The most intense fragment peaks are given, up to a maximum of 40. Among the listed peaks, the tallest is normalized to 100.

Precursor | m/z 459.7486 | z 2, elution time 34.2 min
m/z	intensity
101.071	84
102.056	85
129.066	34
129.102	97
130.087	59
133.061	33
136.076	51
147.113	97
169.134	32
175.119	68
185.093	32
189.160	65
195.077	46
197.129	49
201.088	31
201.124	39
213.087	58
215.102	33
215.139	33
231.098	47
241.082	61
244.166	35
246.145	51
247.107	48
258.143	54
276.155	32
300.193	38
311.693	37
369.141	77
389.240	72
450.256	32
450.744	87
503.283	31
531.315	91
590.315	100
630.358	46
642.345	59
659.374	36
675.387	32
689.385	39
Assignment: QTVSNLEK
Conf.: 99%
Modifications: none | Precursor error: +0.9 ppm | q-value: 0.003 | Source protein: Myosin-9 (MYH9, P14105) | Location: 1434-1441
Annotated peaks: 101.071 -> a1, 102.056 -> imm(E), 129.102 -> y1-18, 130.087 -> y1-17, 147.113 -> y1, 213.087 -> b2-17, 258.143 -> y2-18, 276.155 -> y2, 389.240 -> y3, 450.744 -> precursor-18^2, 503.283 -> y4, 590.315 -> y5, 689.385 -> y6

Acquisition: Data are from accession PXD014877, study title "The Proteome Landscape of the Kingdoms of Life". Enzyme used for proteolysis: trypsin. The instrument was Q Exactive, and the fragmentation method was HCD.